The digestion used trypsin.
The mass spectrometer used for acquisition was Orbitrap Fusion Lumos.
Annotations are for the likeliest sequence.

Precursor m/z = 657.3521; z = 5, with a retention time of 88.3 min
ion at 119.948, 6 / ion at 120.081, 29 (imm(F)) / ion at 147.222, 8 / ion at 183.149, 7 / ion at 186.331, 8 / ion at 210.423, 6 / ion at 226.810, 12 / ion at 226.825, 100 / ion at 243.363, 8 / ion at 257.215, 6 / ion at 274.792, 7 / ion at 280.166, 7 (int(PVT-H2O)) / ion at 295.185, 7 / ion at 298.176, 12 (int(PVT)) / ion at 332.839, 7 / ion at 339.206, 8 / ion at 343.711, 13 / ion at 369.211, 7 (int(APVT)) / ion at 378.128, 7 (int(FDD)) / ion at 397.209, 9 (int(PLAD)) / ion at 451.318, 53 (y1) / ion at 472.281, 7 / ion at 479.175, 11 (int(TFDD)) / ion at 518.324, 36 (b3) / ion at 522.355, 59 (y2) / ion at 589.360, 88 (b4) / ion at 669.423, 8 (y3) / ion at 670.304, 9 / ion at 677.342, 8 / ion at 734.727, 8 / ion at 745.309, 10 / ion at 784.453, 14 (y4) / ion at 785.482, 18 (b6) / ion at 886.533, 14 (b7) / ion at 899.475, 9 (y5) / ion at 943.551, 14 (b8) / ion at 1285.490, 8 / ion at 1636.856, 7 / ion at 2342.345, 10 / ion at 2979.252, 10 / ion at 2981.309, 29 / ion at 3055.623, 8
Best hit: (tmtpro)-AAAAPVTGPLADDPIQETITFDDFAK(tmtpro)
Confidence: fairly confident
Other candidates: none in contention
PTMs: a TMTpro tag on the N-terminus and a TMTpro tag on K26
Molecular formula: C136[13C]14H234N30[15N]4O47
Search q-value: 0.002